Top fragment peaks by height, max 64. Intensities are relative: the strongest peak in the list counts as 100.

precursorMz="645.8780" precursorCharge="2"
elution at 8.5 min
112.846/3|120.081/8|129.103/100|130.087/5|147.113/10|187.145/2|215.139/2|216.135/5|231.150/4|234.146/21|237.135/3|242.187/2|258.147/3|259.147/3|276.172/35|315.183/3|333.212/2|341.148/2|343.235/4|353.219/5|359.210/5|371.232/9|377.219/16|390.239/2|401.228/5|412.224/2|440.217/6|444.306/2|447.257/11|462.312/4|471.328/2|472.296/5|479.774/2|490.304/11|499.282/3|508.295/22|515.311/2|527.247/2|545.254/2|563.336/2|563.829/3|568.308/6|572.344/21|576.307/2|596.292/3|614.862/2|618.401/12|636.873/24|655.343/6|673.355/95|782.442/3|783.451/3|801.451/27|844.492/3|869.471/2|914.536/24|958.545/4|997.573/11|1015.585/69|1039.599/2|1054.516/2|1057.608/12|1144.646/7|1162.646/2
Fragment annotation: {"120.081": "immonium F", "129.103": "y1-18", "130.087": "y1-17", "147.113": "y1", "187.145": "int. TL-28", "215.139": "int. TL", "216.135": "y2-18", "234.146": "y2", "242.187": "int. LK", "259.147": "b2-17", "276.172": "b2", "333.212": "y3", "341.148": "int. PEGG", "343.235": "int. KTL", "359.210": "b3-18", "377.219": "b3", "390.239": "y4", "401.228": "y8^2+", "412.224": "int. KPEG", "440.217": "int. PEGGV", "447.257": "y5", "462.312": "a4", "471.328": "int. KTLK", "472.296": "b4-18", "479.774": "b9^2+", "490.304": "b4", "508.295": "y10^2+", "527.247": "int. PEGGVS", "563.336": "y11-18^2+", "563.829": "y11-17^2+", "572.344": "y11^2+", "576.307": "y6", "618.401": "b5", "636.873": "precursor-18^2+", "655.343": "y7-18", "673.355": "y7", "801.451": "y8", "844.492": "b7", "914.536": "y9", "958.545": "b9", "997.573": "y10-18", "1015.585": "y10", "1039.599": "b10-18", "1057.608": "b10", "1144.646": "b11"}
ID: FKTLKPEGGVSK
Reliability: 0.99
Molecular formula: C59H99N15O17 | Theoretical neutral mass: 1289.7343 Da | Mass error: +5.5 ppm | Explained intensity: 91% | Bond coverage: 11 of 11 | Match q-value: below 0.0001 | Source protein: DUF3859 domain-containing protein (C3Y92_19570, A0A4P6HPT6) | Residues whose order the peaks leave open: none

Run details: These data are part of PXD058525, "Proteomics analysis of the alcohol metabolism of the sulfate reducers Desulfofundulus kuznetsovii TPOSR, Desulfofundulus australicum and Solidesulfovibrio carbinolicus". Digestion enzyme: trypsin. Measured on Orbitrap Exploris 480 (HCD).